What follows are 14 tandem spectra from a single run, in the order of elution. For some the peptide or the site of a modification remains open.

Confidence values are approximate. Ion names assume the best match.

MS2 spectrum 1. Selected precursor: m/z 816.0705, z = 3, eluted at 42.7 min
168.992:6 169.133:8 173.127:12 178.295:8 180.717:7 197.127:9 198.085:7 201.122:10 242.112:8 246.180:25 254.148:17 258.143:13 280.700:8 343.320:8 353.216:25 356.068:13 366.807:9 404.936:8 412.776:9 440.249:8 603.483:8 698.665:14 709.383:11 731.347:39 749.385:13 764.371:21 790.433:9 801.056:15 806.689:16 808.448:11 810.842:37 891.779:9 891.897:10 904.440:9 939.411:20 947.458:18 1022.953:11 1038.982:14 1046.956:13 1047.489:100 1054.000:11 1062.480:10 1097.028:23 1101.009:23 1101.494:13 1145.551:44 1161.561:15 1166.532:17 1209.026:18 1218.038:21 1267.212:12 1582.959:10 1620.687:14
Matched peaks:
246.180 → y2
947.458 → y8
1062.480 → y9
1161.561 → y10
731.347 → y13^2
1047.489 → y18^2
698.665 → y18^3
1097.028 → y19^2
1145.551 → y20^2
254.148 → b2
353.216 → b3
1101.009 → b19^2
1038.982 → y18-NH3^2
169.133 → int. PV-CO
197.127 → int. PV
258.143 → int. EK
What it could be:
- [Carbamidomethyl]-VPVPEDKYTAQVDAEEKEDVK (0.35)

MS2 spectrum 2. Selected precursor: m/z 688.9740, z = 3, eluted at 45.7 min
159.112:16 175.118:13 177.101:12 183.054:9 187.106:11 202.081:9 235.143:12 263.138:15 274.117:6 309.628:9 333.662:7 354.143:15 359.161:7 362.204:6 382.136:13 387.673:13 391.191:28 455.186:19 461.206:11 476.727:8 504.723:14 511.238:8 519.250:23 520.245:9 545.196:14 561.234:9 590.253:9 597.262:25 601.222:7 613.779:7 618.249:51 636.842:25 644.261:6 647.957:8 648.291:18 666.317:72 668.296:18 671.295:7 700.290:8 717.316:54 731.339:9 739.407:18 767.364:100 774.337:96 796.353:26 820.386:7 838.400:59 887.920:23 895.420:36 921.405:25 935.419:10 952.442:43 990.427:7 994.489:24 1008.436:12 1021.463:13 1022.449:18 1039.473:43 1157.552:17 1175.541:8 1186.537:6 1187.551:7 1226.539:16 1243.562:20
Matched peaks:
175.118 → y1
935.419 → y17^2
717.316 → b7
359.161 → b7^2
774.337 → b8
387.673 → b8^2
1157.552 → y10-H2O
700.290 → b7-NH3
What it could be:
- HGDGGRHGDGYRHPESSSR with an M+1 precursor (0.45)

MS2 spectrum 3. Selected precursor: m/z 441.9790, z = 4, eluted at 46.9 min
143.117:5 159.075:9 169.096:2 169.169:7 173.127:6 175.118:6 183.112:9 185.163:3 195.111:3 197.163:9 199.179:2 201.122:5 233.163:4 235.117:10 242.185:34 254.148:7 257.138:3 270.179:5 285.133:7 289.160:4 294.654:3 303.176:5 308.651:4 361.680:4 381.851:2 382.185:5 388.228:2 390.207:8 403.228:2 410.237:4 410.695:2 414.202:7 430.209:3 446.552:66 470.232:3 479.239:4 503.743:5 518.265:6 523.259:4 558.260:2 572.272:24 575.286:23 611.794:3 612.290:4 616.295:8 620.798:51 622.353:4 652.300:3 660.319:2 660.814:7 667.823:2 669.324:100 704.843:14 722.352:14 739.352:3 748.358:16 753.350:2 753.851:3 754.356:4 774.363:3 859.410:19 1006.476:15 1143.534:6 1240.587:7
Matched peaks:
175.118 → y1
289.160 → y2
390.207 → y3
518.265 → y4
575.286 → y5
722.352 → y6
361.680 → y6^2
859.410 → y7
430.209 → y7^2
1006.476 → y8
503.743 → y8^2
1143.534 → y9
572.272 → y9^2
381.851 → y9^3
1240.587 → y10
620.798 → y10^2
414.202 → y10^3
669.324 → y11^2
446.552 → y11^3
704.843 → y12^2
470.232 → y12^3
748.358 → y13^2
270.179 → b2
622.353 → b6
558.260 → y5-NH3
611.794 → y10-H2O^2
612.290 → y10-NH3^2
660.319 → y11-H2O^2
660.814 → y11-NH3^2
739.352 → y13-H2O^2
410.237 → b4-H2O
242.185 → a2
159.075 → int. SA
169.096 → int. AP
173.127 → int. LS-CO
183.112 → int. LS-H2O
195.111 → int. PP
201.122 → int. LS
235.117 → int. PH
257.138 → int. HF-CO
285.133 → int. HF
382.185 → int. PHF
479.239 → int. PPHF
616.295 → int. PPHFH
What it could be:
- [Carbamidomethyl]-VLSAPPHFHFGQTNR (0.60)

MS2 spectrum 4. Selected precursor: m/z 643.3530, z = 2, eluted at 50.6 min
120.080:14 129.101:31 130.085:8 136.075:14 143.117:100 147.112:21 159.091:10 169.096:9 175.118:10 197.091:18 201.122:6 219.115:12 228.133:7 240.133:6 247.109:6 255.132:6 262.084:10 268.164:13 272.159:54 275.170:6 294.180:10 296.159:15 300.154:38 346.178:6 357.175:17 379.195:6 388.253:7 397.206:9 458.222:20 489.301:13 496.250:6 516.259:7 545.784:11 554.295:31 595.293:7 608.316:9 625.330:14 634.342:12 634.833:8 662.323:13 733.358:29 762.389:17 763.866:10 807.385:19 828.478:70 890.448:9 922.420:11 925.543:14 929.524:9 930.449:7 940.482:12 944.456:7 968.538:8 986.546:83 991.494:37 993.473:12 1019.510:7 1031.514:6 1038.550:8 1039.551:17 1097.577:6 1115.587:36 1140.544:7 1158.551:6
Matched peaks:
147.112 → y1
275.170 → y2
388.253 → y3
489.301 → y4
828.478 → y7
929.524 → y8
986.546 → y9
1115.587 → y10
300.154 → b2
357.175 → b3
458.222 → b4
129.101 → y1-H2O
130.085 → y1-NH3
968.538 → y9-H2O
1097.577 → y10-H2O
143.117 → a1
272.159 → a2
634.342 → precursor-H2O^2
634.833 → precursor-NH3^2
What it could be:
- [Carbamidomethyl]-IEGTPLETIQK (0.65)

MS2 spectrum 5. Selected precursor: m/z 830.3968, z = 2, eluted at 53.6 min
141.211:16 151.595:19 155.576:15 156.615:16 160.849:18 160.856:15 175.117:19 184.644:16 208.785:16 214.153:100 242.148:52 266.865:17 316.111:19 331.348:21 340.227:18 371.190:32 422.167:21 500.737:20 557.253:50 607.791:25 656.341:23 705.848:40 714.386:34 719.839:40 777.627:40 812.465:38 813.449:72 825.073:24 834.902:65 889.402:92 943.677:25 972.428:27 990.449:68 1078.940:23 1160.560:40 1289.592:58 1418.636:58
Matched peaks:
422.167 → y3
889.402 → y7
990.449 → y8
1160.560 → y10
1289.592 → y11
1418.636 → y12
242.148 → b2
371.190 → b3
557.253 → b5
214.153 → a2
316.111 → int. EEG
What it could be:
- [Carbamidomethyl]-ALEEGLTPQEIC[Carbamidomethyl]DK (0.70)

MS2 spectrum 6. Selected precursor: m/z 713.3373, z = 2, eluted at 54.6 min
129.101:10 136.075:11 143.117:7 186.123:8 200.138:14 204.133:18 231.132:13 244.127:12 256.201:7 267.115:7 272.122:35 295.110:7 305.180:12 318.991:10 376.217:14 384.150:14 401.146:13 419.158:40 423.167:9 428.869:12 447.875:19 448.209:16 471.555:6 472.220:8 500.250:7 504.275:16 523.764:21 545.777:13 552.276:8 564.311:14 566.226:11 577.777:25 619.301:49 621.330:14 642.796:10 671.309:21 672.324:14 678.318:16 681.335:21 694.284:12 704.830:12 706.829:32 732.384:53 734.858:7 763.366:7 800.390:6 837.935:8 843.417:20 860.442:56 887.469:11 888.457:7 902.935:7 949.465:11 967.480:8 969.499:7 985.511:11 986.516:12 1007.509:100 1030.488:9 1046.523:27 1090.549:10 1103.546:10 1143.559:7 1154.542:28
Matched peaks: nothing assigned
What it could be: unassigned

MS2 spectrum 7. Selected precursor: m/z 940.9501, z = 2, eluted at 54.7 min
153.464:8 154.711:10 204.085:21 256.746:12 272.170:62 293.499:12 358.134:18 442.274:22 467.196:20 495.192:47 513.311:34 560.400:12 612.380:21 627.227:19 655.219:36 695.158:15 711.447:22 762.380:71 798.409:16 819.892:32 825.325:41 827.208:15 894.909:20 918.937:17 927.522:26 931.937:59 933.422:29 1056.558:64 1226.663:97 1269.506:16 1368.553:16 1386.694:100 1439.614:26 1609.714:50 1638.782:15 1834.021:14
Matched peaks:
272.170 → y2
442.274 → y4
513.311 → y5
612.380 → y6
711.447 → y7
927.522 → y9
1056.558 → y10
1226.663 → y12
1386.694 → y13
762.380 → y14^2
1638.782 → y15
819.892 → y15^2
358.134 → b3
495.192 → b4
655.219 → b5
825.325 → b7
1269.506 → b11
1439.614 → b13
1609.714 → b15
467.196 → a4
627.227 → a5
931.937 → precursor-H2O^2
What it could be:
- [Carbamidomethyl]-GQDHC[Carbamidomethyl]GIESEVVAGIPR (0.70)

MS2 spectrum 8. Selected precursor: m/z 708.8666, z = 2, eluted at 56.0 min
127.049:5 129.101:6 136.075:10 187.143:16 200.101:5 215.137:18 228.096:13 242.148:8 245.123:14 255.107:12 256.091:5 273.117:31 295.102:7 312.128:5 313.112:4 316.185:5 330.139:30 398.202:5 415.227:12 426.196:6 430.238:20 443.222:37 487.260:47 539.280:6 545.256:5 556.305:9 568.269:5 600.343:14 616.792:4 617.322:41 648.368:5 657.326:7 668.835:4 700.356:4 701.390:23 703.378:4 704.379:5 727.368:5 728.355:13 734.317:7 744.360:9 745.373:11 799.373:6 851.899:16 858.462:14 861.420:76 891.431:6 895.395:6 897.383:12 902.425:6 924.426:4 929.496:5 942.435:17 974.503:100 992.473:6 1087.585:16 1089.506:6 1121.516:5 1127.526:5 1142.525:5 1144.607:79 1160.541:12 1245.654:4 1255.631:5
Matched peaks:
430.238 → y4
487.260 → y5
600.343 → y6
701.390 → y7
861.420 → y8
974.503 → y9
1087.585 → y10
1144.607 → y11
1245.654 → y12
273.117 → b2
330.139 → b3
443.222 → b4
556.305 → b5
255.107 → b2-H2O
256.091 → b2-NH3
312.128 → b3-H2O
313.112 → b3-NH3
426.196 → b4-NH3
539.280 → b5-NH3
799.373 → b7-H2O
245.123 → a2
415.227 → a4
700.356 → precursor-NH3^2
187.143 → int. TI-CO
215.137 → int. TI
What it could be:
- [Carbamidomethyl]-NTGIIC[Carbamidomethyl]TIGPASR (0.70)

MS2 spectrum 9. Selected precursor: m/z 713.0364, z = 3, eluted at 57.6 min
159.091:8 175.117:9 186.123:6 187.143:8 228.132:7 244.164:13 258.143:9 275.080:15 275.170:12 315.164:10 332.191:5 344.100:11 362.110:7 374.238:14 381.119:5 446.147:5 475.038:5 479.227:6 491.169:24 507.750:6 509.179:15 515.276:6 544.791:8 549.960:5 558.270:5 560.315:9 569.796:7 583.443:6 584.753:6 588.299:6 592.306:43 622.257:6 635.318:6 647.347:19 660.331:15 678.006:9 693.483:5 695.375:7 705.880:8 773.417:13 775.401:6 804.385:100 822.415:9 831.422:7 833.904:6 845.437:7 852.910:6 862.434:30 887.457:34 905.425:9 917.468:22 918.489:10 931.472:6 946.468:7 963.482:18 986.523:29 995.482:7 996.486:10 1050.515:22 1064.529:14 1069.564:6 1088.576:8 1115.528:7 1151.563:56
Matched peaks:
275.170 → y2
374.238 → y3
560.315 → y4
647.347 → y5
775.401 → y6
862.434 → y7
963.482 → y8
1050.515 → y9
1151.563 → y10
186.123 → b1
660.331 → b5
773.417 → b6
887.457 → b8
986.523 → b9
258.143 → y2-NH3
1069.564 → b10-H2O
228.132 → int. IGG
315.164 → int. GGVT
588.299 → int. PTEFI
159.091 → Imm-W
What it could be:
- [Carbamidomethyl]-KPTEFIGGVTSTSQSWVQK (0.70)
- K[Carbamidomethyl]PTEFIGGVTSTSQSWVQK (0.15)
The doubt is over which residue is modified.

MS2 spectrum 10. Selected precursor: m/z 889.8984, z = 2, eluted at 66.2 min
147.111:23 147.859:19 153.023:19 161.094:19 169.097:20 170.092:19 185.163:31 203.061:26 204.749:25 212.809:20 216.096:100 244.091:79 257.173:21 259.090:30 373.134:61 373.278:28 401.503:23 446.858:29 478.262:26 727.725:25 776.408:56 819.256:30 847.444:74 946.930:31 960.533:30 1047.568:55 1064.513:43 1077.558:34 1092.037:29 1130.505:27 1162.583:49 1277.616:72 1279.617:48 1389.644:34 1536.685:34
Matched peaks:
147.111 → y1
373.278 → y3
776.408 → y7
847.444 → y8
960.533 → y9
1047.568 → y10
1162.583 → y11
1277.616 → y12
244.091 → b2
373.134 → b3
819.256 → b7
216.096 → a2
259.090 → int. EE
What it could be:
- [Carbamidomethyl]-DAEEDDSLANSSDLLK (0.70)

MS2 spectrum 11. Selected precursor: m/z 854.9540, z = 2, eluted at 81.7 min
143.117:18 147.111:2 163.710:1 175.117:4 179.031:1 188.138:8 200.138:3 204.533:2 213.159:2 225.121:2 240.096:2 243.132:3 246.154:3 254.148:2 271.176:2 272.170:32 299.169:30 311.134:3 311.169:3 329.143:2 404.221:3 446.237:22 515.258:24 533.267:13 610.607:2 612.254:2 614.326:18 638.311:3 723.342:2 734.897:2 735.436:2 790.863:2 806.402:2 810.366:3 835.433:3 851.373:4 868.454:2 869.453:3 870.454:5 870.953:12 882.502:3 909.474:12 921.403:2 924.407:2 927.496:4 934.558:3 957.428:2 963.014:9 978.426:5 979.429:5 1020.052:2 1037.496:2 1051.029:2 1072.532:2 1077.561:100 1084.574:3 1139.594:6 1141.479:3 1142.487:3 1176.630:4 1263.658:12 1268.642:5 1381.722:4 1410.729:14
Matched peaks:
175.117 → y1
272.170 → y2
909.474 → y8
1077.561 → y10
1176.630 → y11
1263.658 → y12
1410.729 → y13
299.169 → b2
446.237 → b3
533.267 → b4
515.258 → b4-H2O
614.326 → b5-H2O
143.117 → a1
271.176 → a2
638.311 → int. PPSQLD
What it could be:
- [Carbamidomethyl]-IQFSVPAPPSQLDPR (0.70)

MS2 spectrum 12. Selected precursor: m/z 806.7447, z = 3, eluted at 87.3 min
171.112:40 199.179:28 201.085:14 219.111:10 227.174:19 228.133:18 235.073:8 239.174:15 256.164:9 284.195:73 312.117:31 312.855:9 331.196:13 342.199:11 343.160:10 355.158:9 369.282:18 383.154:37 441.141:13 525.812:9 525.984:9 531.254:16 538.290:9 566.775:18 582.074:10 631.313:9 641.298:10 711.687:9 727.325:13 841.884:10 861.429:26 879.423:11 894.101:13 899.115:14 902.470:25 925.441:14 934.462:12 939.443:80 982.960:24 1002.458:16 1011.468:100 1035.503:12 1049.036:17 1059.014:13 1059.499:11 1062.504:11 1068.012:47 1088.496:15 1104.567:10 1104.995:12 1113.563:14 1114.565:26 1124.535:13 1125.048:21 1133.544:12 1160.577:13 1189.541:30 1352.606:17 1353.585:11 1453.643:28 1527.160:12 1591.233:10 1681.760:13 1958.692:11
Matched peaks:
331.196 → y3
1088.496 → y9
1189.541 → y10
1352.606 → y11
1453.643 → y12
727.325 → y12^2
1681.760 → y14
939.443 → y16^2
982.960 → y17^2
1011.468 → y18^2
1068.012 → y19^2
171.112 → b2
284.195 → b3
1002.458 → y18-H2O^2
1059.014 → y19-H2O^2
1059.499 → y19-NH3^2
1035.503 → b19-H2O^2
199.179 → int. LI-CO
227.174 → int. LI
What it could be:
- VALIGSPVDLTYTYDH[Carbamidomethyl]LGDSPK (0.50)
- VALIGSPVDLTYTYDHLGD[Carbamidomethyl]SPK (0.10)
- VALIGSPVDLTYTYD[Carbamidomethyl]HLGDSPK (0.10)
The doubt is over which residue is modified.

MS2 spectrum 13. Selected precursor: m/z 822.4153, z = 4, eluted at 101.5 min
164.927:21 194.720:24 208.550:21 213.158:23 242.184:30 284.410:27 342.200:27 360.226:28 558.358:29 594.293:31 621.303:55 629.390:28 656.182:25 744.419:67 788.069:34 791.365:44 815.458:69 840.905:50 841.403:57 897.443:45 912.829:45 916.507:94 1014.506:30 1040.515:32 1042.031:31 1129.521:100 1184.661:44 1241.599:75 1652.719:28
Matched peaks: nothing assigned
What it could be: no confident match

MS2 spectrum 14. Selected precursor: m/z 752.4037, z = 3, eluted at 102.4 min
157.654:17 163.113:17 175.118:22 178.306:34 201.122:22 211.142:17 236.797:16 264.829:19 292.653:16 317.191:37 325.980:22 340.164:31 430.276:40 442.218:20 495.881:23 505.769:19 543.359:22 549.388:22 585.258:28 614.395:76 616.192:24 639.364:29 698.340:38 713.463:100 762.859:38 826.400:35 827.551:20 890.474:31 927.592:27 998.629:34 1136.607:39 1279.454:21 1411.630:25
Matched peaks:
175.118 → y1
317.191 → y3
430.276 → y4
543.359 → y5
614.395 → y6
713.463 → y7
927.592 → y9
998.629 → y10
585.258 → b7
698.340 → b8
826.400 → b9
1411.630 → b16-H2O
What it could be:
- [Carbamidomethyl]-AGEGGGVIQGSASEATLVALLAAR (0.30)

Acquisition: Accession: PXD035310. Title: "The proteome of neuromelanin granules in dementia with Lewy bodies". Species of origin: Homo sapiens. Exploratory study of the proteome of neuromelanin granules and the surrounding substantia nigra tissue, isolated by laser microdissection from post-mortem brains of dementia with Lewy bodies cases and healthy controls. Global label-free data-dependent proteomics was validated by targeted parallel reaction monitoring. The protease here was trypsin. Data were collected with HCD fragmentation on Orbitrap Fusion Lumos.